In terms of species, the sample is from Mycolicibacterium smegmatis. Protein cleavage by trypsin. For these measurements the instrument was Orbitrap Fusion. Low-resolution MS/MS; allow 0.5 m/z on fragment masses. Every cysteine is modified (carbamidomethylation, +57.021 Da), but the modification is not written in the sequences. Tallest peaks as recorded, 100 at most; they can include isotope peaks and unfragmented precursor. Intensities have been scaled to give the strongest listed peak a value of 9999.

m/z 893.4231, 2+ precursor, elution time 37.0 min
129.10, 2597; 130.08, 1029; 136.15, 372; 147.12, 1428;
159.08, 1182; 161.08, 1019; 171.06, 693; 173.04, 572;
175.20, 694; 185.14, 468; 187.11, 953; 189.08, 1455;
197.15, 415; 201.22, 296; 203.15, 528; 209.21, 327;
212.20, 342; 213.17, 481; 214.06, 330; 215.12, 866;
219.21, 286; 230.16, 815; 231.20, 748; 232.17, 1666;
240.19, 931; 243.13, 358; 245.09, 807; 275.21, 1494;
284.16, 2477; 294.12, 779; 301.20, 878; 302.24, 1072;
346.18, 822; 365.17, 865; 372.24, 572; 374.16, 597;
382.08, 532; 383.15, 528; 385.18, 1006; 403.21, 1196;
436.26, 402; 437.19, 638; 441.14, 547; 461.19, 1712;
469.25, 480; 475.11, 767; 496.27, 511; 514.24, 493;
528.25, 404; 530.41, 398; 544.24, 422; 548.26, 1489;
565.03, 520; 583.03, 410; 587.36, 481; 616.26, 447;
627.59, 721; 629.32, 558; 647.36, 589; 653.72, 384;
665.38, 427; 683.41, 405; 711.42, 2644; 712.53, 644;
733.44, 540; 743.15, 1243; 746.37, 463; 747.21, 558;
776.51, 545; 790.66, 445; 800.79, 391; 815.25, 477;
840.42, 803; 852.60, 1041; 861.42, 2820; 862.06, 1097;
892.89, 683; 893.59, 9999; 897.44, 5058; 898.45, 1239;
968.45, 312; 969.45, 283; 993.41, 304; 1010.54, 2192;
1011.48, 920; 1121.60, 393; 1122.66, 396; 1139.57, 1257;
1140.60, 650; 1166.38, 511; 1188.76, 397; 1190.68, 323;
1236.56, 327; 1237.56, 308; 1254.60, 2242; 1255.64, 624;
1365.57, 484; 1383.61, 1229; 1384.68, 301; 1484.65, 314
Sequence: TSLTEDEIGEYSGEKK (99%)
Mods: none
Molecular formula: C75H120N18O32
Theoretical neutral mass: 1784.8316 Da
Precursor mass error: +0.0 ppm
Intensity explained: 48%
Observed mass: 1784.832 Da
Order not shown by the fragments: T1-S2, G13-E14
Ions assigned: 897.44 y8; 861.42 a8; 711.42 y6; 129.10 y1-18; 284.16 b3-18; 1254.60 y11; 1010.54 y9; 461.19 y4; 275.21 y2; 548.26 y5; 189.08 b2; 147.12 y1; 1139.57 y10; 898.45 y8 13C; 1383.61 y12; 403.21 b4; 302.24 b3; 161.08 a2; 385.18 b4-18; 1011.48 y9 13C; 840.42 y7; 171.06 b2-18; 1140.60 y10 13C; 712.53 y6 13C; 1255.64 y11 13C; 647.36 b6; 629.32 b6-18; 514.24 b5-18; 530.41 y5-18; 1122.66 y10-17; 1121.60 y10-18; 136.15 imm Y; 1236.56 y11-18; 1484.65 y13; 993.41 y9-17; 1384.68 y12 13C